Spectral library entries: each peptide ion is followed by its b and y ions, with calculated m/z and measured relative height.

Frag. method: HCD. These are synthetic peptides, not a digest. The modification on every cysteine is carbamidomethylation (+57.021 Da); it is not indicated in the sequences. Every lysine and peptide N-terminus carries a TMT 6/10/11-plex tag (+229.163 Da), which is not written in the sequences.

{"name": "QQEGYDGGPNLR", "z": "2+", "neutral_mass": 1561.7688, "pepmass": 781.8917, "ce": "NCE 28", "peak_list": [[175.119, 20, "y1"], [288.203, 4, "y2"], [358.229, 28, "b1"], [486.287, 16, "b2"], [499.299, 4, "y4"], [556.320, 3, "y5"], [613.342, 100, "y6"], [615.330, 18, "b3"], [672.351, 10, "b4"], [728.369, 4, "y7"], [835.415, 8, "b5"], [891.432, 3, "y8"], [948.453, 16, "y9"], [950.442, 49, "b6"], [1007.463, 8, "b7"], [1064.485, 21, "b8"], [1077.496, 8, "y10"], [1205.555, 12, "y11"], [1275.580, 6, "b10"], [1388.664, 7, "b11"]]}

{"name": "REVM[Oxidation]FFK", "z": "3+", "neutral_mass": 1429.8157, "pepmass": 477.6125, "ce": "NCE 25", "peak_list": [[258.161, 25, "b2^2"], [376.276, 75, "y1"], [523.344, 100, "y2"], [670.413, 50, "y3"]]}

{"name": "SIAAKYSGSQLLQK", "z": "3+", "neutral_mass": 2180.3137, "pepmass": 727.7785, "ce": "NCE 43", "peak_list": [[317.202, 59, "b1"], [376.276, 100, "y1"], [430.286, 36, "b2"], [465.313, 14, "b5^2"], [501.323, 44, "b3"], [504.334, 32, "y2"], [546.845, 16, "b6^2"], [572.361, 25, "b4"], [590.361, 14, "b7^2"], [617.418, 27, "y3"], [618.871, 12, "b8^2"], [662.387, 18, "b9^2"], [726.417, 31, "b10^2"], [730.502, 12, "y4"], [782.959, 7, "b11^2"], [839.501, 4, "b12^2"], [858.561, 3, "y5"], [876.525, 4, "y12^2"], [929.618, 5, "b5"], [945.593, 3, "y6"], [1002.615, 5, "y7"], [1089.646, 5, "y8"], [1252.710, 6, "y9"]]}

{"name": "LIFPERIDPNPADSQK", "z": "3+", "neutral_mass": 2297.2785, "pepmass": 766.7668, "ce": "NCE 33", "peak_list": [[343.254, 7, "b1"], [376.276, 4, "y1"], [437.745, 3, "y6^2"], [456.338, 6, "b2"], [493.305, 3, "b6^2"], [504.334, 1, "y2"], [591.366, 14, "y3"], [603.407, 6, "b3"], [607.361, 100, "b8^2"], [706.393, 3, "y4"], [712.909, 4, "b10^2"], [735.399, 2, "y11^2"], [761.435, 4, "b11^2"], [777.430, 1, "y5"], [796.954, 1, "b12^2"], [829.502, 2, "b5"], [848.447, 3, "y13^2"], [854.467, 10, "b13^2"], [874.483, 7, "y6"], [921.981, 4, "y14^2"], [978.523, 4, "y15^2"], [1085.579, 22, "y8"], [1213.714, 1, "b8"]]}

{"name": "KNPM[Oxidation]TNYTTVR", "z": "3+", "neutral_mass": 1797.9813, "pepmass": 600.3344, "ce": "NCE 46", "peak_list": [[175.119, 100, "y1"], [274.187, 17, "y2"], [294.218, 33, "b1^2"], [351.239, 70, "b2^2"], [375.235, 18, "y3"], [399.766, 19, "b3^2"], [476.283, 13, "y4"], [523.807, 4, "b5^2"], [580.829, 6, "b6^2"], [587.428, 12, "b1"], [639.346, 12, "y5"], [701.471, 12, "b2"], [753.389, 63, "y6"], [854.437, 24, "y7"], [1424.761, 5, "b8"]]}

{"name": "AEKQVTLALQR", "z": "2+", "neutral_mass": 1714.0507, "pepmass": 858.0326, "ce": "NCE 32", "peak_list": [[175.119, 89, "y1"], [301.207, 22, "b1"], [303.178, 11, "y2"], [416.262, 10, "y3"], [430.250, 19, "b2"], [487.299, 24, "y4"], [507.821, 9, "b5^2"], [558.345, 34, "b6^2"], [600.383, 13, "y5"], [614.887, 42, "b7^2"], [643.411, 41, "y9^2"], [650.405, 100, "b8^2"], [701.430, 23, "y6"], [706.948, 43, "b9^2"], [707.933, 25, "y10^2"], [770.977, 40, "b10^2"], [787.508, 17, "b3"], [800.499, 19, "y7"], [915.566, 23, "b4"], [928.557, 17, "y8"], [1014.635, 18, "b5"], [1115.682, 9, "b6"], [1228.767, 11, "b7"], [1285.815, 12, "y9"], [1299.804, 19, "b8"], [1412.888, 9, "b9"], [1414.858, 10, "y10"], [1540.946, 24, "b10"]]}

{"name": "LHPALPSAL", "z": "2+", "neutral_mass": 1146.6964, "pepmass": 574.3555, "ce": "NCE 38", "peak_list": [[132.102, 7, "y1"], [203.139, 9, "y2"], [290.171, 9, "y3"], [324.705, 90, "b4^2"], [343.254, 24, "b1"], [381.247, 38, "b5^2"], [387.224, 43, "y4"], [429.774, 2, "b6^2"], [473.290, 4, "b7^2"], [480.313, 100, "b2"], [500.308, 5, "y5"], [577.366, 7, "b3"], [648.403, 51, "b4"], [761.487, 40, "b5"]]}

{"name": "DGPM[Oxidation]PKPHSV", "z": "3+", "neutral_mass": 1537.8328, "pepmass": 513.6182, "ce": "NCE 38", "peak_list": [[205.118, 8, "y2"], [342.177, 18, "y3"], [345.197, 18, "b1"], [402.219, 73, "b2"], [439.230, 35, "y4"], [447.274, 8, "y6^2"], [499.271, 6, "b3"], [550.812, 100, "b6^2"], [646.307, 14, "b4"], [667.868, 4, "b8^2"], [796.488, 4, "y5"], [893.541, 8, "y6"]]}